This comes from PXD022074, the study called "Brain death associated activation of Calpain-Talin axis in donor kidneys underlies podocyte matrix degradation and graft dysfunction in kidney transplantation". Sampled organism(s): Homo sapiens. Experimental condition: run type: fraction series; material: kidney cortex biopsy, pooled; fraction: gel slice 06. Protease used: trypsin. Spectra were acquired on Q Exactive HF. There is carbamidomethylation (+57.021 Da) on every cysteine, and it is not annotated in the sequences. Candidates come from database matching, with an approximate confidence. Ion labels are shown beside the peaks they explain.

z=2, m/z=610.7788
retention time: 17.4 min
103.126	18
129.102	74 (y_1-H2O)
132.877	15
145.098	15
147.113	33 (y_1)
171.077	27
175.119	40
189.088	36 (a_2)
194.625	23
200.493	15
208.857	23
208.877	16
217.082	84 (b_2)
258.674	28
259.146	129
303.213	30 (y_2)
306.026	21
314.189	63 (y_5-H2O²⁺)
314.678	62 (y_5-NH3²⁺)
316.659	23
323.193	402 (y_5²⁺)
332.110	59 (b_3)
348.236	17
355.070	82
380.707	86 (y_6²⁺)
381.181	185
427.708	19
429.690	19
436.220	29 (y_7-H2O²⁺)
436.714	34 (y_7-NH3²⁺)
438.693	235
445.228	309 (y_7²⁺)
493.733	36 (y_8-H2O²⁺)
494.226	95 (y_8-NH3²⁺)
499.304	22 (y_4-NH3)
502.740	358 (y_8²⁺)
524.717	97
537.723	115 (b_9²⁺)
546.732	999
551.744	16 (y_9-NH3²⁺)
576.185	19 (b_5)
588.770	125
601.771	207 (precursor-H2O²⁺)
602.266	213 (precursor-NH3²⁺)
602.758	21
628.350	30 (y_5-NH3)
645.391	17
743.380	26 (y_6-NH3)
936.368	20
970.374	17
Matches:
1. TDDEDEGRRK, almost certain
Molecular formula: C46H77N17O22
Mass error: +0.1 ppm
Bonds covered: 6 of 9
Source protein: FERM, ARHGEF and pleckstrin domain-containing protein 1 (FARP1, Q9Y4F1)
Location: 525-534
Species: Homo sapiens